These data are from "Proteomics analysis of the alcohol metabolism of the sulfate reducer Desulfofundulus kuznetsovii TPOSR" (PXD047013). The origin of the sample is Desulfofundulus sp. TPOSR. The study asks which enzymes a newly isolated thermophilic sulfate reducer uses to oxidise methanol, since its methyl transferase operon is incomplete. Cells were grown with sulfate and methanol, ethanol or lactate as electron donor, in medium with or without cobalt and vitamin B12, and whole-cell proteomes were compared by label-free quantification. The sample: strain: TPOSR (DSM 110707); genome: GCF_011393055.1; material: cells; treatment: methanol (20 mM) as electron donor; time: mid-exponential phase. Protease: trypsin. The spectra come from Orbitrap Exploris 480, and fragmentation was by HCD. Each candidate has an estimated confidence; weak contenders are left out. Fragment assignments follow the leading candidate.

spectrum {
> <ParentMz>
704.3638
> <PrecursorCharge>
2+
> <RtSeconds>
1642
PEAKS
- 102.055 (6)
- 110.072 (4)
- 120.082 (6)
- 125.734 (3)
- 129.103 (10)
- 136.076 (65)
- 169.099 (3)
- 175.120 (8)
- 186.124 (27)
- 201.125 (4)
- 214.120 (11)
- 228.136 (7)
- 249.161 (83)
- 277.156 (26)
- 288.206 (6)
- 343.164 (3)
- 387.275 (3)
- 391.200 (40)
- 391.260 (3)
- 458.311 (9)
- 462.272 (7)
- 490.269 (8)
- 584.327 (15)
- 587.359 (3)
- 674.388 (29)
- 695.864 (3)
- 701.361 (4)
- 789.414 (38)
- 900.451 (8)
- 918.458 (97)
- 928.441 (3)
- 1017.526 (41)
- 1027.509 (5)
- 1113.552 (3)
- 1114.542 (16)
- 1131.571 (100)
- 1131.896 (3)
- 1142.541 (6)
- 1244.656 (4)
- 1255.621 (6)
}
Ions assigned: {"102.055": "imm. E", "136.076": "imm. Y", "175.120": "y1+", "186.124": "internal NV-CO", "214.120": "internal NV", "228.136": "internal IN", "249.161": "a2+", "277.156": "b2+", "288.206": "y2+", "343.164": "internal NVE", "387.275": "y3+", "391.200": "b3+", "458.311": "y4+", "462.272": "a4+", "490.269": "b4+", "587.359": "y5+", "674.388": "y6+", "789.414": "y7+", "900.451": "y8-H2O+", "918.458": "y8+", "1017.526": "y9+", "1113.552": "y10-H2O+", "1114.542": "y10-NH3+", "1131.571": "y10+", "1244.656": "y11+"}
Hits:
1) YINVEDSEAVLR (confidence 0.99)
Modified residues: none
Precursor error: +6.3 ppm
Intensity explained: 89%
Bonds covered: 11 of 11
Observed mass: 1406.713 Da
Order not shown by the fragments: none